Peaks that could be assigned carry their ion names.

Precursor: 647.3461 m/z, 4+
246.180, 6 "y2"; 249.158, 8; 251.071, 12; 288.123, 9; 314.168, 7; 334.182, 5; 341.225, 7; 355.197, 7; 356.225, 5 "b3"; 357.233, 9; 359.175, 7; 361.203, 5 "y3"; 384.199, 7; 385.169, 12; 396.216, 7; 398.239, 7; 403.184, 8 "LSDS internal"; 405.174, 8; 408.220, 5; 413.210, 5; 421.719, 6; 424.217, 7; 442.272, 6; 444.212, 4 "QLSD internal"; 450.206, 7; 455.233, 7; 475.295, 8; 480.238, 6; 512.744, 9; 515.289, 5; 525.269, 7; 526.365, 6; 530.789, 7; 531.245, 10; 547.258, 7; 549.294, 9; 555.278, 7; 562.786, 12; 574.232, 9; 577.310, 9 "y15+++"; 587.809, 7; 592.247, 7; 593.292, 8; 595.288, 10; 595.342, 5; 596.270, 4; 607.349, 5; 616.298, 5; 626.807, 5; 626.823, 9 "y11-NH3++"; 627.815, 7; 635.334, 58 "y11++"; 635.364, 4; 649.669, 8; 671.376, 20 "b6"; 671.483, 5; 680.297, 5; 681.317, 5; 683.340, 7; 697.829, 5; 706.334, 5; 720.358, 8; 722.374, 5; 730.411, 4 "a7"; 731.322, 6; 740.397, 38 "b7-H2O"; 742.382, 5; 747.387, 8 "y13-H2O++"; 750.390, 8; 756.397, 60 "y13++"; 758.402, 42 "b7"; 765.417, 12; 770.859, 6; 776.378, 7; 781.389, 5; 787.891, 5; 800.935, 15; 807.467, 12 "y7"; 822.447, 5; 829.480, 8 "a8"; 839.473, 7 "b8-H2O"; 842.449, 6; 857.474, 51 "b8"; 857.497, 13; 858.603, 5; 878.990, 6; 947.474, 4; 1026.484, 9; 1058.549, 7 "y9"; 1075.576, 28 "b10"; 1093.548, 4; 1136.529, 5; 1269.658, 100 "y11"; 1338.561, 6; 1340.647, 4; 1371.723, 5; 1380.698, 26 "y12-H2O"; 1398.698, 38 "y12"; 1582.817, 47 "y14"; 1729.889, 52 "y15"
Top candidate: KVQLSDSVFAIEPNNHAVYLDVK
ID confidence: 99%
Modified residues: none
Molecular formula: C117H184N30O36
Calculated mass: 2585.3490 Da
Bond coverage: 12 of 22
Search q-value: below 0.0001
Source protein: Large ribosomal subunit protein uL4 (rplD, A5FMY0)
Organism: Flavobacterium johnsoniae
Precursor neutral mass: 2585.355 Da

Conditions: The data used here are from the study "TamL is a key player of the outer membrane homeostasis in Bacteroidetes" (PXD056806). Sample source (organism): Flavobacterium johnsoniae. Experimental condition: medium: CYE medium. The peptides result from digestion with trypsin. Data were collected on timsTOF Pro.